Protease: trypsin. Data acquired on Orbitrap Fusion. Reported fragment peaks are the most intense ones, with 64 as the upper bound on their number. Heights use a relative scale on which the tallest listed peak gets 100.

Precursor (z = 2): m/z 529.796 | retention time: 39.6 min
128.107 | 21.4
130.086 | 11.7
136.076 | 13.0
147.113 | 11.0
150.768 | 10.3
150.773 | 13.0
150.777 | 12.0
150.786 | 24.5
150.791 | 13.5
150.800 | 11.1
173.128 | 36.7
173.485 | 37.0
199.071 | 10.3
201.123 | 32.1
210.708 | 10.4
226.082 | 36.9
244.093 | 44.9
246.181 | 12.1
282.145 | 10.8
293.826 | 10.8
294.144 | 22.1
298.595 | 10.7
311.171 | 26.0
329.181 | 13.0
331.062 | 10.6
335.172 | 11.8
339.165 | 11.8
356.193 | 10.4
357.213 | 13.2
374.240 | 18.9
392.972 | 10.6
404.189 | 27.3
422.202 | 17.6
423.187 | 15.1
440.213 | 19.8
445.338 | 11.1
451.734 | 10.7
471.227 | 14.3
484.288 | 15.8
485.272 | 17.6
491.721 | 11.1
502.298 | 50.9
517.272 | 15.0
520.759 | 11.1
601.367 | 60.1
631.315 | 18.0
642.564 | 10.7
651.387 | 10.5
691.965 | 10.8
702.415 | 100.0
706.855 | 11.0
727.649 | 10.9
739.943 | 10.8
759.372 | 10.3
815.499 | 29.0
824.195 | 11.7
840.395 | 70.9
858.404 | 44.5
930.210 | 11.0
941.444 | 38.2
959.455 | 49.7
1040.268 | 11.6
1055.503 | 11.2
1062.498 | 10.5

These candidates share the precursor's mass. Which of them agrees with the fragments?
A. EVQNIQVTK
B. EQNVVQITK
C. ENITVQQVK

Choice C, ENITVQQVK. Series b and y, matched ions: 3 for A, 2 for B and 8 for C.

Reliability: 0.99
Fragment matches: 147.113 (y1), 246.181 (y2), 374.240 (y3), 502.298 (y4), 601.367 (y5), 702.415 (y6), 815.499 (y7), 244.093 (b2), 130.086 (y1-NH3), 357.213 (y3-NH3), 484.288 (y4-H2O), 485.272 (y4-NH3), 226.082 (b2-H2O), 339.165 (b3-H2O), 440.213 (b4-H2O), 329.181 (a3), 356.193 (internal-VQQ)